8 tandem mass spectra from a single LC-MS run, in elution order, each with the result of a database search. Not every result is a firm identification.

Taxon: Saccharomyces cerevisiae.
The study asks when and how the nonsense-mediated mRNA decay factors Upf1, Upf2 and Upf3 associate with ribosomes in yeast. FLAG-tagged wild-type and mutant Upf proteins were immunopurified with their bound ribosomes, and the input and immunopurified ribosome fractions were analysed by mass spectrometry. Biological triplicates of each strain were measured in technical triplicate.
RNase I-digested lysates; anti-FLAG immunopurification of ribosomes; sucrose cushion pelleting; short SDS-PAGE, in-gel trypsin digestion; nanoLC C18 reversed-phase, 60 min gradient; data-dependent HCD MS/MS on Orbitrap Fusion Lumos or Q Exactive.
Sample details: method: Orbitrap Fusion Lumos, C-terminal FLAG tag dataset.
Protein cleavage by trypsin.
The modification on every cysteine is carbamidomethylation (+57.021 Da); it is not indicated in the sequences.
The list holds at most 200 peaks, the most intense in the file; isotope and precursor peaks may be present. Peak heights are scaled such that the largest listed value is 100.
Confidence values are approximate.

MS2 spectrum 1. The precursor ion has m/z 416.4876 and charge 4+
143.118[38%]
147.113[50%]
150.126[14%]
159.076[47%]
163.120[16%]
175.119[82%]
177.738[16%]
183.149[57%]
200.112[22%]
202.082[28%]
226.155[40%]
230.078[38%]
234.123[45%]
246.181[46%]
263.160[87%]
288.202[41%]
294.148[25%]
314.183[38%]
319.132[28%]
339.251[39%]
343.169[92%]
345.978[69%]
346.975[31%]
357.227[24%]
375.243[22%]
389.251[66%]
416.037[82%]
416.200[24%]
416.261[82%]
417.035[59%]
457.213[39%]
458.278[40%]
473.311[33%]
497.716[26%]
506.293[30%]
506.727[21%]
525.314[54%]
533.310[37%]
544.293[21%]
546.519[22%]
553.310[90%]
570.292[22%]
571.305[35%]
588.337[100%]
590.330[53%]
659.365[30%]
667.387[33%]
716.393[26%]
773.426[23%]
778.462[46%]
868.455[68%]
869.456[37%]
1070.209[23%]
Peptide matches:
#1 GERPIPKPLDGNTLR (90%)
Annotated peaks:
ion	m/z
a2	159.076
y1	175.119
y2	288.202
b3	343.169
y3	389.251
a5	525.314
b5	553.310
b7	778.462
y8-NH3	868.455
y8-NH3 13C	869.456

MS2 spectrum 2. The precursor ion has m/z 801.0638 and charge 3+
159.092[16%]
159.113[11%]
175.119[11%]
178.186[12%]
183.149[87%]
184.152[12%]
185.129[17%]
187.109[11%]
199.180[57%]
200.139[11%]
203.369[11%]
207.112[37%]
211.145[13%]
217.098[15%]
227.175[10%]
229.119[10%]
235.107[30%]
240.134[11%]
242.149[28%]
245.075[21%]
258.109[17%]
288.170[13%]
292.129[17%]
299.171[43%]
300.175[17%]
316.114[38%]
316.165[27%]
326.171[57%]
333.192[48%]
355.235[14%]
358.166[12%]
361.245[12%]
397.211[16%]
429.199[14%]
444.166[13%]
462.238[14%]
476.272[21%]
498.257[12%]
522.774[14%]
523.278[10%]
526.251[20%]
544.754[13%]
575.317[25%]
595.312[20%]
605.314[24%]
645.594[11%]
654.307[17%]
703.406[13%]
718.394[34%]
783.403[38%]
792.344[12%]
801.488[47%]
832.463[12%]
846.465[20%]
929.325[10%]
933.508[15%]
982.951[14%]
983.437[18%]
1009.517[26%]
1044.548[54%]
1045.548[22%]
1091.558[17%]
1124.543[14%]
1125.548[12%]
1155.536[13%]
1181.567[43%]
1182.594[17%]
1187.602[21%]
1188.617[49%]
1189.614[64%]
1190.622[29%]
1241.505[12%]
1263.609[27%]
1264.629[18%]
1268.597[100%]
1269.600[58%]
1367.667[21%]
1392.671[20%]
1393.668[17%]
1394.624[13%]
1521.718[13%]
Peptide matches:
#1 LLPIDAEQEESNETEKLEWK (99%)
Annotated peaks:
ion	m/z
immonium W	159.092
a2	199.180
b2	227.175
DAE internal	316.114
y2-NH3	316.165
PID internal	326.171
y2	333.192
PIDA internal	397.211
IDAE internal	429.199
y3	462.238
y8-H2O^2	522.774
y8-H2O^2 13C	523.278
PIDAE internal	526.251
y4	575.317
PIDAEQ internal	654.307
y5	703.406
y6	832.463
y7	933.508
y16^2	982.951
b9	1009.517
y8-H2O	1044.548
y8-H2O 13C	1045.548
y10	1263.609
y11	1392.671
y11 13C	1393.668
y12	1521.718

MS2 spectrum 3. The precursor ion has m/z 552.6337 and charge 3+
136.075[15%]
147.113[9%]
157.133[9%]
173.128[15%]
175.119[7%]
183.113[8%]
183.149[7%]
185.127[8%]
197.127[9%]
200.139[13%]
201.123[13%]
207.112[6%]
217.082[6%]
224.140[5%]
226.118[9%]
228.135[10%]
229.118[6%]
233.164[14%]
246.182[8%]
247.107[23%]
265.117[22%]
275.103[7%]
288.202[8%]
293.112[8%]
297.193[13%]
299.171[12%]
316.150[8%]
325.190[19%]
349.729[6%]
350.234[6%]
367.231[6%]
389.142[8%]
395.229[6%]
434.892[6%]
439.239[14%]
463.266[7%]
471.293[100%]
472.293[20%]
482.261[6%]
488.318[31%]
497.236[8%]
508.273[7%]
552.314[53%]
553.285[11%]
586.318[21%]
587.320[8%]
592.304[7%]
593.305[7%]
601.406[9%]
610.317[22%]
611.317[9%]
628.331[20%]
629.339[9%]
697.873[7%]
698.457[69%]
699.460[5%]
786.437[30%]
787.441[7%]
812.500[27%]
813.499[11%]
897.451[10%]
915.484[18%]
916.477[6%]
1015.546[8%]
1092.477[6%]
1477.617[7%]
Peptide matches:
#1 QVALSEIESLDPGAVK (99%)
Annotated peaks:
ion	m/z
y1	147.113
a2	200.139
PGA internal	226.118
b2	228.135
y2	246.182
b3	299.171
SLD internal	316.150
b4-NH3	395.229
y5	471.293
y5 13C	472.293
b5-NH3	482.261
y6	586.318
y6 13C	587.320
b6-H2O	610.317
b6-H2O 13C	611.317
b6	628.331
b6 13C	629.339
y8	786.437
y8 13C	787.441
y9	915.484

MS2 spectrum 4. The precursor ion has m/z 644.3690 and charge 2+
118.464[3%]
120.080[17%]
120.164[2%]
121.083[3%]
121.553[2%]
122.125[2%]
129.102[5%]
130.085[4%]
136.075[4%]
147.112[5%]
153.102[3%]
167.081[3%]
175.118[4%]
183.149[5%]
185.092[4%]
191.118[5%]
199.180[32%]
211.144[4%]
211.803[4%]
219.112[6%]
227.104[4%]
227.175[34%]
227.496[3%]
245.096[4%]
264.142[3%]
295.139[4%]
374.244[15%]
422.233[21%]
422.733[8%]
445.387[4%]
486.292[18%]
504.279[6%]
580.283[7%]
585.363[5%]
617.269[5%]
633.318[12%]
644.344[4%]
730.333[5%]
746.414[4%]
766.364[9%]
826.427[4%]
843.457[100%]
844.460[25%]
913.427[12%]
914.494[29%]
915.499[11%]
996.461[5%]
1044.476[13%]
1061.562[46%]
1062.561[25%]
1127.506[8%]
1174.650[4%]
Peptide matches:
#1 LLFAPIEESLR (99%)
Annotated peaks:
ion	m/z
immonium F	120.080
immonium F 13C	121.083
y1	175.118
PI-CO internal	183.149
FA-CO internal	191.118
a2	199.180
PI internal	211.144
FA internal	219.112
b2	227.175
b3	374.244
y7^2	422.233
y7^2 13C	422.733
y4	504.279
y5	633.318
y6	746.414
y7-NH3	826.427
y7	843.457
y7 13C	844.460
y8	914.494
y8 13C	915.499
y9	1061.562
y9 13C	1062.561
y10	1174.650

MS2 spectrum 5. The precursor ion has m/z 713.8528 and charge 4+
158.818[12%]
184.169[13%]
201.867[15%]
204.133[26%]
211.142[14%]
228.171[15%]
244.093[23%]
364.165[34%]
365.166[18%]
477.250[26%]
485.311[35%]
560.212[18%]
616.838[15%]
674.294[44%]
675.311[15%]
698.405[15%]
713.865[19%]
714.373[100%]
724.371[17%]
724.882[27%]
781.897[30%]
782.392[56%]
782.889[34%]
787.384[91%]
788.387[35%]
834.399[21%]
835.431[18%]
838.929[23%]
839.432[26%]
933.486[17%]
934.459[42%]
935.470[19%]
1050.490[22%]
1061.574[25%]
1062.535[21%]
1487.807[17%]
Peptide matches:
#1 KVSEDDLFDQLDSEGIKVDEIICGK (99%)
Annotated peaks:
ion	m/z
y2	204.133
b2-NH3	211.142
b2	228.171
DQ internal	244.093
y3	364.165
y3 13C	365.166
y4	477.250
b6	674.294
y13^2	724.371
y14^2	781.897
y14^2 13C	782.392
y14^2 13C2	782.889
b7	787.384
b7 13C	788.387
y7	834.399
y8	933.486
b8	934.459
b8 13C	935.470
y9	1061.574

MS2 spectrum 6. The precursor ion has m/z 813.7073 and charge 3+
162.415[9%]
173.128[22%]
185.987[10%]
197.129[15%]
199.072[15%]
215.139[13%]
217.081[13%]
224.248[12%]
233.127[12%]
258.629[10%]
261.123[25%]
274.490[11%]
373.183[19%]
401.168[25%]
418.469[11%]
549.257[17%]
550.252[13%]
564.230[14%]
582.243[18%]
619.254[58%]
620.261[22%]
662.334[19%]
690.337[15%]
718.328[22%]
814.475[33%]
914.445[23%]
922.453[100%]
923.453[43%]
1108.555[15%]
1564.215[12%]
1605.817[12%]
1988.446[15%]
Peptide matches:
#1 SIEEWEEDAIESVPYLASDEK (60%)
Annotated peaks:
ion	m/z
a2	173.128
y5	549.257
y6	662.334
y8	922.453
y8 13C	923.453
y10	1108.555

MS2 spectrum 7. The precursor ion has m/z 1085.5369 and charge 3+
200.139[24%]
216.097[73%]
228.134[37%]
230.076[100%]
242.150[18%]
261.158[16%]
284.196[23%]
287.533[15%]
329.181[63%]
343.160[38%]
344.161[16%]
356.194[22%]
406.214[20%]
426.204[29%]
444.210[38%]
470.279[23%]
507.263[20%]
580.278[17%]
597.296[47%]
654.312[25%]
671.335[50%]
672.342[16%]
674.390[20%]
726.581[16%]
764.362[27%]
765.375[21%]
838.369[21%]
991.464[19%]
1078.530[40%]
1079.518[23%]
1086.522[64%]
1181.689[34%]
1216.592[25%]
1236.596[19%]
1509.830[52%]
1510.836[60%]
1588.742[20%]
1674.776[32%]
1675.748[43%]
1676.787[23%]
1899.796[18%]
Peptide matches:
#1 DNLTNLLSQLNIQLSQDEHSQVEQTCVK (90%)
Annotated peaks:
ion	m/z
b2	230.076
NLT internal	329.181
b3	343.160
b3 13C	344.161
QLN internal	356.194
y3	406.214
b4-H2O	426.204
b4	444.210
y4	507.263
b6-NH3	654.312
b6	671.335
b6 13C	672.342
y6	764.362
y9	1078.530
prec-H2O^3	1079.518

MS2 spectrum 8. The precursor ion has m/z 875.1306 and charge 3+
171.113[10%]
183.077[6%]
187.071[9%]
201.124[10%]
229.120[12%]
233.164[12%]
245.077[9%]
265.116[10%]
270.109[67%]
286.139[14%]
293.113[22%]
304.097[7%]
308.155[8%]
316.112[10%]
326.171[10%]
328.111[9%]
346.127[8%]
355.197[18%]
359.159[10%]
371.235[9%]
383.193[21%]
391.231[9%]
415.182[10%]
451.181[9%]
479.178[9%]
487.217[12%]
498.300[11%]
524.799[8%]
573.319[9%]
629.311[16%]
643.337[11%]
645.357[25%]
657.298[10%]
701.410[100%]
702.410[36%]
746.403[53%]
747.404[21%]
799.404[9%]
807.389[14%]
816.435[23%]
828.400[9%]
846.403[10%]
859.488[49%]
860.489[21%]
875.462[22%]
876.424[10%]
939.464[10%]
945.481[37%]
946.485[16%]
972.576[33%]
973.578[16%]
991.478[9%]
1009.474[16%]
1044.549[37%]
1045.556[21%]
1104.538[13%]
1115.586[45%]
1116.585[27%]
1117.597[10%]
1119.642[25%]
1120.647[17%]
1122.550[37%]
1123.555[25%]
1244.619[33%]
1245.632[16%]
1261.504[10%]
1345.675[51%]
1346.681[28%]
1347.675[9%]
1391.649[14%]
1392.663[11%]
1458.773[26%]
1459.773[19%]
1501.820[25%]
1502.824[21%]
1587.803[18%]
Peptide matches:
#1 GQGALGYAQYLPGDIFLLTEQQLK (90%)
Annotated peaks:
ion	m/z
PGD internal	270.109
GDI internal	286.139
y3-NH3	371.235
LPGD internal	383.193
TEQQ internal	487.217
y4-H2O	498.300
b7-H2O	629.311
y5	645.357
y6	746.403
y6 13C	747.404
b9-H2O	828.400
b9	846.403
y7	859.488
y7 13C	860.489
y8	972.576
y8 13C	973.578
b10-H2O	991.478
b10	1009.474
b11-H2O	1104.538
y9	1119.642
y9 13C	1120.647
b11	1122.550
b11 13C	1123.555
b14	1391.649
b14 13C	1392.663
y13	1501.820
y13 13C	1502.824